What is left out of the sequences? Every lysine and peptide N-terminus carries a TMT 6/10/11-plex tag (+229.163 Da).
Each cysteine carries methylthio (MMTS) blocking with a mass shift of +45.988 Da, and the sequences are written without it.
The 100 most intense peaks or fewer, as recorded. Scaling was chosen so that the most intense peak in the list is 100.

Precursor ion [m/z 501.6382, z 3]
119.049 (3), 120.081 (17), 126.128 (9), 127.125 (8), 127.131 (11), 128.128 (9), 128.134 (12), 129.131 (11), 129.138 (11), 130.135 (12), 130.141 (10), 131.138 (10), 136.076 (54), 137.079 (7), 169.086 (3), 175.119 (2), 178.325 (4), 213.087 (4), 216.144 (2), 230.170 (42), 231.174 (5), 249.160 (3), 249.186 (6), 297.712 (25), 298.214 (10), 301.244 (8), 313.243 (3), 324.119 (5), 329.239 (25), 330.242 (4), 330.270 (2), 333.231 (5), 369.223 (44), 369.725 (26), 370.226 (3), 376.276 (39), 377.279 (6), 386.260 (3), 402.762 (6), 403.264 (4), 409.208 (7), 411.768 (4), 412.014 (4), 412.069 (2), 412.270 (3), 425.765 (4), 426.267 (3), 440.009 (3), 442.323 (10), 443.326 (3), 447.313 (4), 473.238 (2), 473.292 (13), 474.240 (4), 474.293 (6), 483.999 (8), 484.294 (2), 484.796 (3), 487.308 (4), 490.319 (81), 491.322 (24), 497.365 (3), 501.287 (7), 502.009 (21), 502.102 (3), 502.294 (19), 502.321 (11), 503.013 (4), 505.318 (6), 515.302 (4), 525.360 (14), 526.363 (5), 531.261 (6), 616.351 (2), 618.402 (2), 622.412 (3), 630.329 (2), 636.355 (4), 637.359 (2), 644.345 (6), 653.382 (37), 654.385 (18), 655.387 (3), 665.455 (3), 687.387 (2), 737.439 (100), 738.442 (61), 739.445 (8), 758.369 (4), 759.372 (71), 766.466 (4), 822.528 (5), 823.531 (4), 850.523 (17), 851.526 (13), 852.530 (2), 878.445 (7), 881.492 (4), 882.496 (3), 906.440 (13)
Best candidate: VLT[Dehydrated]PDLYNK
Reliability: strong, 90%
Other candidates: nothing close
PTMs: dehydration on T3; Theoretical neutral mass: 1501.8910 Da; Precursor mass error: +1.2 ppm; Matched intensity: 64%; From protein: Creatine kinase M-type (Ckm, P07310); Protein positions: 33-41; Observed mass: 1501.893 Da; Residues whose order the peaks leave open: none
Explained peaks: 126.13 reporter; 127.13 reporter; 127.13 reporter; 128.13 reporter; 128.13 reporter; 129.13 reporter; 129.14 reporter; 130.14 reporter; 130.14 reporter; 131.14 reporter; 136.08 immonium Y; 137.08 immonium Y iso1; 213.09 internal PD; 230.17 whole tag; 231.17 whole tag iso1; 301.24 a1; 329.24 b1; 330.24 b1 iso1; 376.28 y1; 377.28 y1 iso1; 409.21 internal LT[Dehydrated]PD; 442.32 b2; 443.33 b2 iso1; 473.29 y2-NH3; 474.29 y2-NH3 iso1; 490.32 y2; 491.32 y2 iso1; 497.37 a3; 525.36 b3; 526.36 b3 iso1; 622.41 b4; 636.36 y3-NH3; 637.36 y3-NH3 iso1; 653.38 y3; 654.39 y3 iso1; 655.39 y3 iso2; 737.44 b5; 738.44 b5 iso1; 739.45 b5 iso2; 766.47 y4; 822.53 a6; 823.53 a6 iso1; 850.52 b6; 851.53 b6 iso1; 852.53 b6 iso2; 881.49 y5; 882.50 y5 iso1

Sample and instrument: The sample originates from Mus musculus. Experimental condition: strain: C57BL/6J; material: quadriceps muscle; extract: TiO2 phosphopeptide enrichment (acetyl-lysine flow-through); sex: male; mixed groups: young, aged, aged + Corylin, pooled reference. The proteins were cleaved with trypsin. MS/MS acquired on Orbitrap Fusion Lumos.